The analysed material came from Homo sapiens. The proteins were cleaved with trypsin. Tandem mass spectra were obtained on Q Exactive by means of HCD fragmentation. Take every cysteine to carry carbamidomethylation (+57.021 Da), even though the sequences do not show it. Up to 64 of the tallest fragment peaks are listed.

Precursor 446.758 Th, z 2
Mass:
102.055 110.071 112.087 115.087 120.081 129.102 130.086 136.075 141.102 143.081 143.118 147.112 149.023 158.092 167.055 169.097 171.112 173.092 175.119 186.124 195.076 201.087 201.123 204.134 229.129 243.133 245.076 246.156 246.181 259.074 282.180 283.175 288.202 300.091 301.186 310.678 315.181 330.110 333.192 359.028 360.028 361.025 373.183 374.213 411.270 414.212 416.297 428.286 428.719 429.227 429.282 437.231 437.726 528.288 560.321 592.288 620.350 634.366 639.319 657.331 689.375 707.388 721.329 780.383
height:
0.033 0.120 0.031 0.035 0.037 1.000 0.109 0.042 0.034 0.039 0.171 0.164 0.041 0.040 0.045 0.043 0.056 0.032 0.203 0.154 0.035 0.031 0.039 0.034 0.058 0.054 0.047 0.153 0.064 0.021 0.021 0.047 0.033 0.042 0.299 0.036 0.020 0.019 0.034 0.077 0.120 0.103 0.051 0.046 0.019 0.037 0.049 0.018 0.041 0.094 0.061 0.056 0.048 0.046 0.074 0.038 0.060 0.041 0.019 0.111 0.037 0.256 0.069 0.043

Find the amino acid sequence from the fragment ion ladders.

Charge 2+ and m/z 446.758 put the neutral mass of the precursor at 891.501 Da.

y ladder, starting at 19.018 for water plus a proton, read from the C-terminus:
y1 147.112: +128.094 = K
y2 204.134: +57.022 = G
y3 301.186: +97.052 = P
y4 429.282: +128.096 = K
y5 560.321: +131.039 = M
y6 707.388: +147.067 = F
Last y -> MH+ (whole peptide): 185.12 = possibly G + K (order not shown)

b ladder from the N-terminus, baseline proton = 1.007:
b2 186.124: +185.117 = possibly G + K (order not shown)
b3 333.192: +147.068 = F
b ion 689.375: +356.183 = an open gap
Gap from the last b ion to MH+ - H2O: 185.12 = possibly G + K (order not shown)

Sequence with mass gaps: [185.117]FMKPGK.

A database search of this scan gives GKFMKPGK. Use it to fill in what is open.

The gap of 185.117 is GK, calculated 185.116.
Total: 891.500 Da calculated, 891.501 Da from the precursor.

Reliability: very high
Matched peaks: 120.08 is F immonium | 129.10 is y1-H2O | 130.09 is y1-NH3 | 147.11 is y1 | 169.10 is b2-NH3 | 186.12 is b2 | 204.13 is y2 | 283.18 is y3-H2O | 301.19 is y3 | 315.18 is b3-H2O | 333.19 is b3 | 411.27 is y4-H2O | 429.28 is y4 | 560.32 is y5 | 689.38 is b6 | 707.39 is y6